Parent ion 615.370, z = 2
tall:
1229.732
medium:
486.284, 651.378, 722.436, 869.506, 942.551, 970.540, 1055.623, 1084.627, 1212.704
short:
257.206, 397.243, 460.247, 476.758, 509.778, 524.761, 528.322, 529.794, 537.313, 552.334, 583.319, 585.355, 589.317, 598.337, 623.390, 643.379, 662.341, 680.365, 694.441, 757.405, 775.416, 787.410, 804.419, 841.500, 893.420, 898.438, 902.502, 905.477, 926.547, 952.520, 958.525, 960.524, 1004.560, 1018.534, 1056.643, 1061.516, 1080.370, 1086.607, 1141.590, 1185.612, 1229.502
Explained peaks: [(528.322, "y10-18^2"), (537.313, "y10^2"), (552.334, "b5"), (694.441, "a7"), (722.436, "b7"), (869.506, "b8"), (952.520, "b9-18"), (970.540, "b9"), (1055.623, "y10-18")]
Proposed sequence: RGPLQVAFTIK 0.99
Chemical formula: C57H96N16O14; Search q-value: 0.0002; Protein: NADPH:adrenodoxin oxidoreductase, mitochondrial (FDXR, P22570); Protein positions: 229-239; Organism: Homo sapiens; Observed mass: 1228.725 Da; Residues whose order the peaks leave open: G2-Q5, V6-A7, I10-K11

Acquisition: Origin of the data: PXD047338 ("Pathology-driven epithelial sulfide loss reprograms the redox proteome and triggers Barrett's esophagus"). Organism(s): Homo sapiens. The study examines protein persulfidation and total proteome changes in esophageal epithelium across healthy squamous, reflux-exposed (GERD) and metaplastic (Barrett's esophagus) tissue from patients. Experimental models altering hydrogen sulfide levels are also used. Biopsies lysed in HEN buffer with NBF-Cl; persulfidated proteins enriched (dimedone-based switch) or total proteome after methanol/chloroform precipitation; trypsin digestion, HLB desalting; nanoLC C18 gradient, timsTOF Pro 2 PASEF DDA; PEAKS Online. Conditions of this sample: material: esophageal biopsy. The enzyme used for digestion was trypsin. Instrument used: timsTOF Pro 2.